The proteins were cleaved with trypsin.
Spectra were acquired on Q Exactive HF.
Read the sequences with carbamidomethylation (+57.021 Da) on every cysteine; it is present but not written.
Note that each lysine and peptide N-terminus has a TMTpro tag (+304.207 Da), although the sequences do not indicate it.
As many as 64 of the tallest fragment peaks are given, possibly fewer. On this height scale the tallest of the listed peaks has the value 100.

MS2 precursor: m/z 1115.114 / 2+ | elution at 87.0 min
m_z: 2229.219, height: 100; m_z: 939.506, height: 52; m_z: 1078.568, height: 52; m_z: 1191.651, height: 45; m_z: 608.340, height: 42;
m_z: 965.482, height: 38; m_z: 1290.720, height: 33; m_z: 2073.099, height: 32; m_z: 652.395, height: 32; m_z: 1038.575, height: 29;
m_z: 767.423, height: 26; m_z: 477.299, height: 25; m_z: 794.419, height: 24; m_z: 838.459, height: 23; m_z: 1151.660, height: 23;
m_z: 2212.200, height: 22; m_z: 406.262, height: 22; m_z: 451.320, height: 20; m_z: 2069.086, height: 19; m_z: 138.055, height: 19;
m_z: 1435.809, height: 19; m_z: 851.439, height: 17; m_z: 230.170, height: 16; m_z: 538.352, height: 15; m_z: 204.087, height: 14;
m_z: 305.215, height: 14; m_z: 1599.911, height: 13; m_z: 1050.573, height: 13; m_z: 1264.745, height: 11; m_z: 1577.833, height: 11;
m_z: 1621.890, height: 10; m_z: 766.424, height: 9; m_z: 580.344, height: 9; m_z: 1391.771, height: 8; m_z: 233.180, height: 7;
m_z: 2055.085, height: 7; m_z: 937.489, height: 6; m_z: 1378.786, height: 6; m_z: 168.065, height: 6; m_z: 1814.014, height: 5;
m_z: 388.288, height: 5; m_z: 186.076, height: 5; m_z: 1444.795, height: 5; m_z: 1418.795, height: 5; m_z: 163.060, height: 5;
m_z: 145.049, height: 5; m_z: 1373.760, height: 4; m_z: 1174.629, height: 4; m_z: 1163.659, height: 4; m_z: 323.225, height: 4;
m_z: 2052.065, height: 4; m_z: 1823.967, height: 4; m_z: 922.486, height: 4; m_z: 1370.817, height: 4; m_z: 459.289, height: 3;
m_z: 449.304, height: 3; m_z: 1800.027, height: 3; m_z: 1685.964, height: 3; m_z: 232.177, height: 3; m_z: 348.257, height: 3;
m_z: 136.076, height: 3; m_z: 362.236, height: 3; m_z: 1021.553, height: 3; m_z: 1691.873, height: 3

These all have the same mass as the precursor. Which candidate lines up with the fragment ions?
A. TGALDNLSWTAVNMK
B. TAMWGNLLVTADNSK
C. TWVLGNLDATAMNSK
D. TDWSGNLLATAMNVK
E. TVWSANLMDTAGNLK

B, sequence TAMWGNLLVTADNSK. Ion types: b and y; matched: 3 for A, 25 for B, 7 for C, 11 for D and 3 for E.

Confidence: confident
Identified fragments:
305.22	whole tag
406.26	b1
449.30	a2
451.32	y1
459.29	b2-H2O
477.30	b2
538.35	y2
580.34	a3
608.34	b3
652.40	y3
766.42	a4
767.42	y4
794.42	b4
838.46	y5
851.44	b5
922.49	y6-NH3
937.49	a6
939.51	y6
965.48	b6
1021.55	y7-NH3
1038.58	y7
1050.57	a7
1078.57	b7
1151.66	y8
1163.66	a8
1174.63	b8-NH3
1191.65	b8
1264.75	y9
1290.72	b9
1373.76	b10-H2O
1378.79	y10
1391.77	b10
1435.81	y11
1444.80	b11-H2O
1577.83	b12
1621.89	y12
1691.87	b13
1823.97	y14
2229.22	p